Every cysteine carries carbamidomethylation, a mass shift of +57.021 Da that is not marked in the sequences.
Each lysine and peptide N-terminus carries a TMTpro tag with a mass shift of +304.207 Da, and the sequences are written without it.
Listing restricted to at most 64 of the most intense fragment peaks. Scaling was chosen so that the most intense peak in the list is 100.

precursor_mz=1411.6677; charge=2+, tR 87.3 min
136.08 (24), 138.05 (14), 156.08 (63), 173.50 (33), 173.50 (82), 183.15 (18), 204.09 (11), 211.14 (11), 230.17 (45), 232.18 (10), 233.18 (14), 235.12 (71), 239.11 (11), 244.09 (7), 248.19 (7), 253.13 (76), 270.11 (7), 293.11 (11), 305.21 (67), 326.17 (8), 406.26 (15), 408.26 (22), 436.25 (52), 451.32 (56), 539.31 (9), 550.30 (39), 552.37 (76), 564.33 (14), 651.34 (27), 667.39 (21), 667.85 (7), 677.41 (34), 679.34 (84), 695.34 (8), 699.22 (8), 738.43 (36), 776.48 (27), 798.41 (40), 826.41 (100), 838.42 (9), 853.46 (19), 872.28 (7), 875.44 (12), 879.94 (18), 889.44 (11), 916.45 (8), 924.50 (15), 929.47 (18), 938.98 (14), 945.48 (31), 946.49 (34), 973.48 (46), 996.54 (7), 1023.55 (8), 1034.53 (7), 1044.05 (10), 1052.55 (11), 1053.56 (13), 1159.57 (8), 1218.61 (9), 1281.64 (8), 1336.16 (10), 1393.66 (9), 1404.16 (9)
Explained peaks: cleaved tag = 305.21; int(PID) = 326.17; a1 = 408.26; b1 = 436.25; y1 = 451.32; b2 = 550.30; y2 = 552.37; a3 = 651.34; y3 = 667.39; b3 = 679.34; y4 = 738.43; a4 = 798.41; b4 = 826.41; y5 = 853.46; y6 = 924.50; a5 = 945.48; a5 13C = 946.49; b5 = 973.48; y8 = 1052.55; y8 13C = 1053.56
Putative peptide: MNEFFPIDDNNEGAADADTK
Match probability: 99%
Other possibilities: none
Modifications: only the fixed ones
Elemental formula: C109[13C]14H186N26[15N]4O43S
Calculated monoisotopic mass: 2821.3362 Da
Intensity explained: 49%

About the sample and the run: Organism: Rattus norvegicus. Experimental condition: material: whole brain. Peptides were generated by digestion with trypsin. Instrument used: Orbitrap Fusion. Fragmentation used: HCD.